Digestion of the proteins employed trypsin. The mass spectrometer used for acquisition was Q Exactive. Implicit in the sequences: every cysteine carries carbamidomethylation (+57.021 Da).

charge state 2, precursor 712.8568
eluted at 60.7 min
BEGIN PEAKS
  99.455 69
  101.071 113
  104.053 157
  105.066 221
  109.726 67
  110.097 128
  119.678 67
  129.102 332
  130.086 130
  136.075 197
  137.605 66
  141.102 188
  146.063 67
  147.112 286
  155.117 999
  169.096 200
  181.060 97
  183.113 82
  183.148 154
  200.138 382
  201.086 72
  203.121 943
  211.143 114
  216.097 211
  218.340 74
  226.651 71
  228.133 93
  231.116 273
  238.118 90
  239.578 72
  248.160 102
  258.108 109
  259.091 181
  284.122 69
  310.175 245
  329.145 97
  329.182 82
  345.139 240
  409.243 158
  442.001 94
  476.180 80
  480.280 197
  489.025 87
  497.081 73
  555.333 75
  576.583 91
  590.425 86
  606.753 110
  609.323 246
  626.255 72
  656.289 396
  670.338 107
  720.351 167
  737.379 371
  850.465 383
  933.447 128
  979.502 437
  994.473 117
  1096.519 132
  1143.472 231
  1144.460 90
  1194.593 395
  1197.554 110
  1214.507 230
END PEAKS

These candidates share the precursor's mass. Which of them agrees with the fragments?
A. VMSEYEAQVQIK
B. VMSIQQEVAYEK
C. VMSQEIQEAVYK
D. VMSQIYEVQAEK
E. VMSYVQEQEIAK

C
How many b and y ions match? 3 for A, 5 for B, 10 for C, 4 for D and 3 for E.

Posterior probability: 99%
Peaks accounted for:
101.071 → imm(Q)
104.053 → imm(M)
129.102 → y1-18
130.086 → y1-17
136.075 → imm(Y)
147.112 → y1
203.121 → a2
231.116 → b2
310.175 → y2
329.145 → int(QEA)
345.139 → int(SQE)
409.243 → y3
476.180 → int(MSQE)
480.280 → y4
609.323 → y5
720.351 → y6-17
737.379 → y6
850.465 → y7
979.502 → y8
1194.593 → y10